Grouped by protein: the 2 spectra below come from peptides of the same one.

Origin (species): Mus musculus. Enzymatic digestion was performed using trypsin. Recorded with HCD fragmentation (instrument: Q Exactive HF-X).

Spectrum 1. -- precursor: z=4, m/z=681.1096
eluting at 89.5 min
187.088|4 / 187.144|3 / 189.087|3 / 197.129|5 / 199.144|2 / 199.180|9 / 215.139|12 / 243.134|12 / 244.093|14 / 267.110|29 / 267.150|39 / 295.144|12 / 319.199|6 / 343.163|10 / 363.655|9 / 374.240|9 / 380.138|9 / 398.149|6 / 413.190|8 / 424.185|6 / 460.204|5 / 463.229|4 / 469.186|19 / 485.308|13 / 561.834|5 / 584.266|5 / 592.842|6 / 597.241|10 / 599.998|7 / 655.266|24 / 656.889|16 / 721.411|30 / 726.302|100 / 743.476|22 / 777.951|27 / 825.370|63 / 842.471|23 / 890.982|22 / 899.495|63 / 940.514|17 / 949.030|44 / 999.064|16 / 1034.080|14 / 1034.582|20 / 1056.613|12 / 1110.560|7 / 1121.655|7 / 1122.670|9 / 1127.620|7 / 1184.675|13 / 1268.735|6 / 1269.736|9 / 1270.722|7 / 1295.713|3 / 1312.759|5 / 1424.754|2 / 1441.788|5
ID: HEMAWAVVNEIEKQLNAIRDNIK - very high
Assignments: y3 at 374.240; y9 at 1056.613; y10 at 1184.675; y10 2+ at 592.842; y11 at 1312.759; y11 2+ at 656.889; y12 2+ at 721.411; y13 2+ at 777.951; y14 2+ at 842.471; y15 2+ at 899.495; y15 3+ at 599.998; y16 2+ at 949.030; y18 2+ at 1034.080; b2 at 267.110; b3 at 398.149; b4 at 469.186; b5 at 655.266; b6 at 726.302; b6 2+ at 363.655; b7 at 825.370; b7 2+ at 413.190; b10 2+ at 584.266; y15-NH3 2+ at 890.982; y16-NH3 2+ at 940.514; b3-H2O at 380.138; internal-VV at 199.144; internal-EI-CO at 215.139; internal-EI at 243.134; internal-NE at 244.093; internal-VNE at 343.163; internal-MAWA at 460.204; y18 2+ 13C at 1034.582

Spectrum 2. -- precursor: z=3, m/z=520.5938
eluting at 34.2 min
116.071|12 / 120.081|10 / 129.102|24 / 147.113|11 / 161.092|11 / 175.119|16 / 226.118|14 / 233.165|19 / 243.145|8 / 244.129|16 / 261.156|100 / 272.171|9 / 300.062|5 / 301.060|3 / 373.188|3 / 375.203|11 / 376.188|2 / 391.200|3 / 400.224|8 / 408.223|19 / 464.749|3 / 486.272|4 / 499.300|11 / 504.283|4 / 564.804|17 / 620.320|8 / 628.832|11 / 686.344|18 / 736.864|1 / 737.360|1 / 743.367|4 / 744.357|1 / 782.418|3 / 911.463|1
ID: STDQSLEPERLER - very high
Assignments: y1 at 175.119; y6 2+ at 400.224; y7 2+ at 464.749; y9 2+ at 564.804; y10 2+ at 628.832; y11 2+ at 686.344; y12 2+ at 736.864; y6-NH3 at 782.418; y7-NH3 at 911.463; y10-NH3 2+ at 620.320; a2 at 161.092; y12 2+ 13C at 737.360

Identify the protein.
Structural maintenance of chromosomes protein 6 (Smc6, Q924W5).

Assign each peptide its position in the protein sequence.
HEMAWAVVNEIEKQLNAIRDNIK (282-304), STDQSLEPERLER (400-412).

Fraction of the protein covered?
36 of 1097 residues, which is 3%.